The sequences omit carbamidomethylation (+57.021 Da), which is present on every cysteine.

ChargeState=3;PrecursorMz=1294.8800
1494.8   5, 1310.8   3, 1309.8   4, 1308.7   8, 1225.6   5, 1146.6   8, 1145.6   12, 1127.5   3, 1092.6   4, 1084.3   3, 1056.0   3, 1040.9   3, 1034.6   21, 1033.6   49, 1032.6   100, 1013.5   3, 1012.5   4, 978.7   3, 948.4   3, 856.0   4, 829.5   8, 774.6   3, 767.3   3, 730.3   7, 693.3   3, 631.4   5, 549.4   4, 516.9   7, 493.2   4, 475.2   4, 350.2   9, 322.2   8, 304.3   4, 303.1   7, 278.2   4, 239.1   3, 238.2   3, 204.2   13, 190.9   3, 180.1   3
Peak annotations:
- y_2, 204.2
- y_3, 303.1
- y_5, 549.4
- y_9, 1032.6
- y_9^2, 516.9
- y_10, 1145.6
- y_11, 1308.7
- y_12, 1494.8
- y_13^2, 829.5
- y_15^2, 948.4
- b_6, 693.3
- b_10, 1127.5
- y_9 iso1, 1033.6
- y_10 iso1, 1146.6
- y_11 iso1, 1309.8
Top candidate: IM[+15.9949]DDDSYGVDGMDLTSQGAGT[+79.9663]YWYLPPECFVVGK
Posterior probability: 0.50
Other possibilities: IMDDDSYGVDGM[+15.9949]DLTSQGAGT[+79.9663]YWYLPPECFVVGK, 0.20; IMDDDS[+79.9663]YGVDGM[+15.9949]DLTSQGAGTYWYLPPECFVVGK, 0.05
The peaks do not settle the modification site.

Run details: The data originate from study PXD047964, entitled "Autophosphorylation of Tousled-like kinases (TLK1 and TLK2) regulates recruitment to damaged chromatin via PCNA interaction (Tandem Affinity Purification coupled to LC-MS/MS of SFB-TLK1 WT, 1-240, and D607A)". Biological source: Homo sapiens. Conditions of this sample: strain: HEK293T; material: cells; treatment: tandem affinity purification with SFB-TLK1 bait; extract: streptavidin and S-protein affinity purified complexes. Peptides were generated by digestion with trypsin. Measured on Orbitrap Fusion Lumos. Low-resolution MS/MS; allow 0.5 m/z on fragment masses.